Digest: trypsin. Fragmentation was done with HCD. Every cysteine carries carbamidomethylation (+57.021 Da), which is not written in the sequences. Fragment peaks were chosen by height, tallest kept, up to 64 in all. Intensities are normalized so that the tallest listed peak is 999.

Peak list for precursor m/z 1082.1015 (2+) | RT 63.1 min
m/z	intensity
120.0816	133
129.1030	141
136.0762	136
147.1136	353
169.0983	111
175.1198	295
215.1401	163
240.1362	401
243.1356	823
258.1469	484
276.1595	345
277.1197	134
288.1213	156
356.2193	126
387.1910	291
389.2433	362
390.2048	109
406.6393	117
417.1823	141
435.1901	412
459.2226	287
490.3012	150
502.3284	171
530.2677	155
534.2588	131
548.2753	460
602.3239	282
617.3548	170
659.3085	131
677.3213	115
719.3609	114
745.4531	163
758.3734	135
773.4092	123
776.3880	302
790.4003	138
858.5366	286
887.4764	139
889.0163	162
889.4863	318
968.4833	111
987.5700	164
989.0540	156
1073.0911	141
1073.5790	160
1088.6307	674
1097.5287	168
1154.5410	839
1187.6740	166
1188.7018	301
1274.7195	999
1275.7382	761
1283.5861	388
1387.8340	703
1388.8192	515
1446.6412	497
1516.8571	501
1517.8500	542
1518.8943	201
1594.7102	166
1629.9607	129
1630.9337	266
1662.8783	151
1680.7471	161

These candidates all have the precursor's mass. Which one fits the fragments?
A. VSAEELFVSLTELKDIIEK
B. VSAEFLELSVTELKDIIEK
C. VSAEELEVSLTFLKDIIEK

B

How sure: confident
Annotated peaks: 120.0816 immonium F | 129.1030 y1-H2O | 147.1136 y1 | 169.0983 b2-H2O | 240.1362 b3-H2O | 258.1469 b3 | 276.1595 y2 | 288.1213 internal SAE | 356.2193 internal LEL | 387.1910 b4 | 389.2433 y3 | 390.2048 internal EFL | 435.1901 internal SAEF | 502.3284 y4 | 534.2588 b5 | 617.3548 y5 | 745.4531 y6 | 758.3734 b7-H2O | 776.3880 b7 | 858.5366 y7 | 889.0163 y15++ | 987.5700 y8 | 989.0540 y17++ | 1073.0911 precursor-H2O++ | 1073.5790 precursor-NH3++ | 1088.6307 y9 | 1274.7195 y11 | 1516.8571 y13 | 1517.8500 y13 iso1 | 1629.9607 y14